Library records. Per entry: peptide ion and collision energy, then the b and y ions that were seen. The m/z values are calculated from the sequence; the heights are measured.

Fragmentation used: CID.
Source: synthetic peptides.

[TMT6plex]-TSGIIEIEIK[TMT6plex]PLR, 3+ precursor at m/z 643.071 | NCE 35
288.203:1.00 = y2
331.218:0.01 = b1
371.760:0.01 = y4^2
385.256:0.07 = y3
418.250:0.01 = b2
428.303:0.18 = y5^2
475.271:0.03 = b3
492.824:0.03 = y6^2
549.366:0.33 = y7^2
588.355:0.11 = b4
613.887:0.02 = y8^2
670.429:0.02 = y9^2
701.440:0.07 = b5
742.514:0.04 = y4
755.482:0.02 = y11^2
771.979:0.27 = b10^2
798.998:0.08 = y12^2
820.505:0.01 = b11^2
830.482:0.18 = b6
855.598:0.04 = y5
877.047:0.14 = b12^2
943.566:0.26 = b7
984.640:0.06 = y6
1072.609:0.05 = b8
1097.724:0.02 = y7
1185.693:0.02 = b9
1226.767:0.02 = y8

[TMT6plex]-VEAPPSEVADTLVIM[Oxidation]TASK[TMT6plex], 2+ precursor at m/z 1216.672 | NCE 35
376.276:0.19 = y1
458.281:0.66 = b2
463.308:0.19 = y2
529.318:1.00 = b3
534.345:0.12 = y3
626.371:0.14 = b4
635.393:0.17 = y4
662.373:0.03 = y10^2
723.424:0.04 = b5
747.426:0.02 = y12^2
782.428:0.19 = y5
810.456:0.08 = b6
811.947:0.03 = y13^2
855.463:0.05 = y14^2
895.512:0.26 = y6
903.990:0.05 = y15^2
939.498:0.34 = b7
952.516:0.78 = y16^2
988.035:0.11 = y17^2
994.580:0.29 = y7
1038.567:0.27 = b8
1052.556:0.26 = y18^2
1107.665:0.22 = y8
1109.604:0.35 = b9
1224.631:0.65 = b10
1323.739:0.16 = y10
1325.679:0.14 = b11
1394.776:0.25 = y11
1438.763:0.23 = b12
1493.845:0.27 = y12
1537.831:0.43 = b13
1622.887:0.11 = y13
1650.915:0.38 = b14
1709.919:0.06 = y14
1797.951:0.09 = b15
1806.972:0.16 = y15
1898.998:0.04 = b16
1904.025:0.67 = y16
1970.035:0.04 = b17
1975.062:0.13 = y17

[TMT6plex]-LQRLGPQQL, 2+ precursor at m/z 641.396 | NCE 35
260.160:0.02 = y2
343.254:0.13 = b1
370.753:0.02 = b4^2
399.263:0.02 = b5^2
447.790:0.07 = b6^2
471.313:0.11 = b2
485.272:0.09 = y4
511.819:0.39 = b7^2
542.293:0.09 = y5
575.848:1.00 = b8^2
655.377:0.04 = y6
740.498:0.11 = b4
797.519:0.20 = b5
811.478:0.11 = y7
939.537:0.35 = y8
1022.631:0.13 = b7

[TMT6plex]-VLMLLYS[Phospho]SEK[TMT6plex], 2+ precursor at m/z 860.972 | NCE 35
329.239:0.24 = b1
376.276:0.48 = y1
442.323:0.35 = b2
505.318:0.10 = y2
518.252:0.02 = y6^2
573.363:0.54 = b3
574.794:0.18 = y7^2
592.350:0.69 = y3
640.314:0.03 = y8^2
686.447:0.70 = b4
696.856:0.11 = y9^2
759.349:0.24 = y4
799.531:1.00 = b5
922.412:0.12 = y5
962.595:0.40 = b6
1035.496:0.16 = y6
1129.593:0.01 = b7
1148.580:0.15 = y7
1216.625:0.01 = b8
1279.621:0.09 = y8
1345.668:0.19 = b9
1392.705:0.11 = y9

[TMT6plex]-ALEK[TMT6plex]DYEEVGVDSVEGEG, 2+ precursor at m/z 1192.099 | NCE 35
414.291:0.01 = b2
543.334:0.04 = b3
768.422:0.16 = b9^2
796.932:0.20 = b10^2
846.466:0.25 = b11^2
848.363:0.02 = y9
900.592:0.04 = b4
903.980:1.00 = b12^2
947.432:0.21 = y10
997.030:0.08 = b14^2
1015.619:0.36 = b5
1061.551:0.56 = b15^2
1076.474:0.01 = y11
1090.062:0.19 = b16^2
1154.583:0.46 = b17^2
1178.682:0.02 = b6
1307.725:0.14 = b7
1368.580:0.03 = y13
1436.767:0.17 = b8
1535.836:0.21 = b9
1592.857:0.04 = b10
1691.926:0.07 = b11
1806.953:0.04 = b12
1840.865:0.02 = y15

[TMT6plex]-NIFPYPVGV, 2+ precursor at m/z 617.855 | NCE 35
274.176:0.01 = y3
371.229:0.74 = y4
457.297:0.07 = b2
534.292:0.02 = y5
631.345:0.27 = y6
701.418:0.02 = b4
778.413:0.05 = y7
864.482:1.00 = b5
1060.603:0.07 = b7
1117.624:0.01 = b8

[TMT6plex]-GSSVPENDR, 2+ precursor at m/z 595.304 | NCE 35
175.119:0.26 = y1
287.192:0.04 = b1
290.146:0.02 = y2
315.646:0.02 = y5^2
374.224:0.08 = b2
404.189:0.45 = y3
408.696:0.01 = y7^2
461.256:0.22 = b3
533.231:0.11 = y4
560.324:1.00 = b4
630.284:0.28 = y5
657.377:0.03 = b5
729.353:0.06 = y6
786.419:0.53 = b6
816.385:0.10 = y7
900.462:0.10 = b7
903.417:0.09 = y8
1015.489:0.89 = b8

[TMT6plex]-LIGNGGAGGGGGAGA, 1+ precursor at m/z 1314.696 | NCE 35
456.338:0.20 = b2
503.221:0.02 = y8
513.360:0.11 = b3
574.258:0.02 = y9
627.403:0.34 = b4
631.279:0.02 = y10
684.424:0.23 = b5
688.301:0.06 = y11
741.446:0.43 = b6
802.344:0.03 = y12
812.483:0.55 = b7
859.365:0.13 = y13
869.504:0.30 = b8
926.526:0.35 = b9
972.449:0.18 = y14
983.547:0.33 = b10
1040.569:0.41 = b11
1097.590:0.64 = b12
1168.627:1.00 = b13
1225.649:0.70 = b14

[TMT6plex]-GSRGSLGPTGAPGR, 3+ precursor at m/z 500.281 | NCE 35
175.119:0.08 = y1
200.619:0.01 = y4^2
265.666:0.07 = b3^2
287.192:0.02 = b1
294.177:0.03 = b4^2
328.180:0.14 = y7^2
329.193:0.13 = y3
337.693:0.06 = b5^2
356.690:0.04 = y8^2
374.224:0.04 = b2
394.235:0.08 = b6^2
400.230:0.10 = y4
413.233:0.03 = y9^2
422.746:0.21 = b7^2
456.749:0.05 = y10^2
457.252:0.28 = y5
471.272:0.13 = b8^2
485.259:0.41 = y11^2
521.796:0.11 = b9^2
530.325:0.05 = b3
550.307:0.35 = b10^2
558.299:0.14 = y6
563.310:0.09 = y12^2
585.825:1.00 = b11^2
587.346:0.12 = b4
606.826:0.02 = y13^2
634.351:0.07 = b12^2
655.352:0.20 = y7
662.862:0.36 = b13^2
712.374:0.16 = y8
825.458:0.03 = y9
844.484:0.02 = b7
912.490:0.01 = y10
969.511:0.04 = y11

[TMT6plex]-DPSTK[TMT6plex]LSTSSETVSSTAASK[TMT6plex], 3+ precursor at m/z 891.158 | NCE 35
345.197:0.33 = b1
376.276:0.12 = y1
463.308:0.23 = y2
494.297:0.05 = b5^2
529.282:0.02 = b3
534.345:0.24 = y3
550.839:0.06 = b6^2
594.355:0.07 = b7^2
605.382:0.28 = y4
630.330:0.02 = b4
644.879:0.06 = b8^2
688.395:0.09 = b9^2
706.430:0.24 = y5
731.911:0.11 = b10^2
742.886:0.01 = y13^2
786.402:0.01 = y14^2
793.462:0.25 = y6
796.433:0.52 = b11^2
842.944:0.02 = y15^2
846.956:0.38 = b12^2
880.494:0.38 = y7
896.491:0.07 = b13^2
940.007:0.34 = b14^2
979.562:0.14 = y8
983.523:0.11 = b15^2
987.588:0.02 = b5
1021.573:0.03 = y16^2
1034.047:0.17 = b16^2
1069.565:0.26 = b17^2
1072.097:0.03 = y17^2
1080.610:0.18 = y9
1100.672:0.03 = b6
1105.084:0.26 = b18^2
1115.613:0.02 = y18^2
1148.600:0.13 = b19^2
1164.139:1.00 = y19^2
1187.704:0.01 = b7
1209.652:0.04 = y10
1296.684:0.05 = y11
1383.716:0.04 = y12
1484.764:0.02 = y13
1571.796:0.03 = y14
1591.858:0.01 = b11
1684.880:0.01 = y15